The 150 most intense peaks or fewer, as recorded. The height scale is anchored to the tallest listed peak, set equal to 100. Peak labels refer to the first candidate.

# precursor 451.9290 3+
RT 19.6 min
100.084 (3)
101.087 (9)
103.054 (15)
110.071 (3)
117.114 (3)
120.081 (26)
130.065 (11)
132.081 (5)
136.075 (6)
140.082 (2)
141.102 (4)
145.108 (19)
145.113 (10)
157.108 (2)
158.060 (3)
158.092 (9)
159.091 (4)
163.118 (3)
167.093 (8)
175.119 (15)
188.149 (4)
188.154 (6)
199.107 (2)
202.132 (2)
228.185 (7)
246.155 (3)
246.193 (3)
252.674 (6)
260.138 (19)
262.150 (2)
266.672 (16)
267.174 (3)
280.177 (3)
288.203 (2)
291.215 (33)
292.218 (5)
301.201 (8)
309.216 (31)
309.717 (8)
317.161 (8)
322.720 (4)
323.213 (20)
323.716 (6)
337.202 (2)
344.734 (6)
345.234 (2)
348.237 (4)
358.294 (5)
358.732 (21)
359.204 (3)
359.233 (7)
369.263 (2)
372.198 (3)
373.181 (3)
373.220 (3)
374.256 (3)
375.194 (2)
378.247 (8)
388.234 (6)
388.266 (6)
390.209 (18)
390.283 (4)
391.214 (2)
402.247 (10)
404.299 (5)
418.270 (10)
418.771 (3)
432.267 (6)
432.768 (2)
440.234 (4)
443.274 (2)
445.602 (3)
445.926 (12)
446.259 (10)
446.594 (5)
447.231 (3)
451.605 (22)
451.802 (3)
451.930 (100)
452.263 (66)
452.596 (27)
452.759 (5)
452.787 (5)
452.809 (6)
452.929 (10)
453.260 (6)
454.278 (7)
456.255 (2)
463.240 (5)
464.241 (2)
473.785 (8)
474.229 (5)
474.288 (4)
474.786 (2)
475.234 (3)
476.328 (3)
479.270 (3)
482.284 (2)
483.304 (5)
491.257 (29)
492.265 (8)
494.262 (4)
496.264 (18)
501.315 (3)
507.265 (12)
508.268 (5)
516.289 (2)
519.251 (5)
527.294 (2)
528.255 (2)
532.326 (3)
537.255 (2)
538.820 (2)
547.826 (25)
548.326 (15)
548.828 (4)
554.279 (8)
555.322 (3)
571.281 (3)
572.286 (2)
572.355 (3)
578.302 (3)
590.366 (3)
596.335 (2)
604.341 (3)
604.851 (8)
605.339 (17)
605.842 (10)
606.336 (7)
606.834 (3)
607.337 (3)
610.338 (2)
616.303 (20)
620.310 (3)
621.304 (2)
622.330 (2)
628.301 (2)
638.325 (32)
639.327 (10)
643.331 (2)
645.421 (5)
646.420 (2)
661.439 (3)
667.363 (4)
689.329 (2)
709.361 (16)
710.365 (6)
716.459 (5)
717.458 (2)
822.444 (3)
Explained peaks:
y1+ +R 175.119
y2+ +S 262.150
y3+ +Q 390.209
y4+ +T 491.257
y5+ +F 638.325
y6+ +A 709.361
y7+ +L 822.444
y8++ +K(itraq4) 547.826
b1+ +(itraq4)-D 260.138
b2+ +K(itraq4) 532.326
b2++ 266.672
b3+ +L 645.421
b3++ 323.213
b4+ +A 716.459
b4++ 358.732
b5++ +F 432.267
y1-H2O+ 157.108
y1-NH3+ 158.092
y3-H2O+ 372.198
y3-NH3+ 373.181
y4-NH3+ 474.229
y5-H2O+ 620.310
y5-NH3+ 621.304
y8-H2O++ 538.820
b6-H2O++ 473.785
precursor-H2O+++ 445.926
precursor+++ 451.930
imm F 120.081
whole tag 145.108
tag reporter 117.114
b2++ isotope 267.174
b3++ isotope 323.716
b4++ isotope 359.233
y3+ isotope 391.214
b5++ isotope 432.768
precursor-H2O+++ isotope 446.259
precursor-H2O+++ 2nd isotope 446.594
precursor+++ isotope 452.263
precursor+++ 2nd isotope 452.596
b6-H2O++ isotope 474.288
b6-H2O++ 2nd isotope 474.786
y4-NH3+ isotope 475.234
y4+ isotope 492.265
y8++ isotope 548.326
y8++ 2nd isotope 548.828
y5+ isotope 639.327
b3+ isotope 646.420
y6+ isotope 710.365
b4+ isotope 717.458
Leading candidate: (itraq4)-DK(itraq4)LAFTQSR (0.99)
Molecular formula: C54[13C]6H100N16[15N]2O17; Calculated mass: 1352.7656 Da; Error: -0.3 ppm; Intensity explained: 52%; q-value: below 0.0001; From protein: Laminin subunit alpha-4 (LAMA4, Q16363); Position in protein: 1038-1046; Order not shown by the fragments: none

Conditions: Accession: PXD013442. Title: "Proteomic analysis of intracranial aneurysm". Taxonomy: Homo sapiens. Recorded for this sample: material: brain vessel tissue; groups in itraq mix: control and three intracranial aneurysm subgroups (pooled). Digested with trypsin. These are HCD spectra acquired on LTQ Orbitrap.